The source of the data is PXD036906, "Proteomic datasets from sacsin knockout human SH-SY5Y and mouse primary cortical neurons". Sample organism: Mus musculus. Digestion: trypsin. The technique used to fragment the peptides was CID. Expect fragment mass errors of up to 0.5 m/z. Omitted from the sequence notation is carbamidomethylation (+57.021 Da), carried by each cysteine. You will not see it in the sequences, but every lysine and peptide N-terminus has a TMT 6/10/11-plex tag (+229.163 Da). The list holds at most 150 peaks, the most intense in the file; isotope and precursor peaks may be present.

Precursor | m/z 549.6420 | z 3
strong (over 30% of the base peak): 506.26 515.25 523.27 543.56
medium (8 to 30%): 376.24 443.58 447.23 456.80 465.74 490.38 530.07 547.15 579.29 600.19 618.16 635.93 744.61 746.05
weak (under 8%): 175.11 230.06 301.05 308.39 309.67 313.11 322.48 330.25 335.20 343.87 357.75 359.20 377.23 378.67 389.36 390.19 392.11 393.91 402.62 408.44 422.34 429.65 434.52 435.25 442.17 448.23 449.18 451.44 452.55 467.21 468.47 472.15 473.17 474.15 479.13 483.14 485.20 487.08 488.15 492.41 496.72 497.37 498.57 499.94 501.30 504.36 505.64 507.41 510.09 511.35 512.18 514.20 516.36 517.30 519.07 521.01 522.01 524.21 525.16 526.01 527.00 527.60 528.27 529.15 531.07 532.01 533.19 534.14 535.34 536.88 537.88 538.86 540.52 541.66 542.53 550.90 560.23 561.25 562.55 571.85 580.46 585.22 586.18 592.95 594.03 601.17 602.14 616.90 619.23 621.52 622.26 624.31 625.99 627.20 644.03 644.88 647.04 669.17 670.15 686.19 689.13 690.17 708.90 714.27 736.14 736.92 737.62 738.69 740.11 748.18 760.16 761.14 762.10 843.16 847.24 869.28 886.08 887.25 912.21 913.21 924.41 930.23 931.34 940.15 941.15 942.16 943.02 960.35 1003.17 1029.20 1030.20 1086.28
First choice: NQLEESVAGNK (99%)
Molecular formula: C64[13C]8H121N17[15N]2O24 | Backbone bonds with an ion: 5 of 10 | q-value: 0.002 | From protein: Thyroid hormone receptor interactor 11 (Trip11, B2RY51) | Stretches of unproven order: N1-S6
Peak identities: y(8)-NH3++ or y(8)-H2O++ 523.27; b(7)-H2O++ 506.26; b(7)++ 515.25; precursor-H2O+++ 543.56; y(4) 618.16; b(9)++ or y(9)-H2O++ 579.29; y(1) 376.24; y(2) 490.38; y(4)-H2O 600.19; b(6)-H2O++ 456.80; y(3) 547.15; b(6)++ 465.74; y(3)-H2O 529.15; y(4) M+1 619.23; y(2)-NH3 473.17; b(6) 930.23; y(4)++ 309.67; y(1) M+1 377.23; b(6) M+1 931.34; y(2)-NH3 M+1 474.15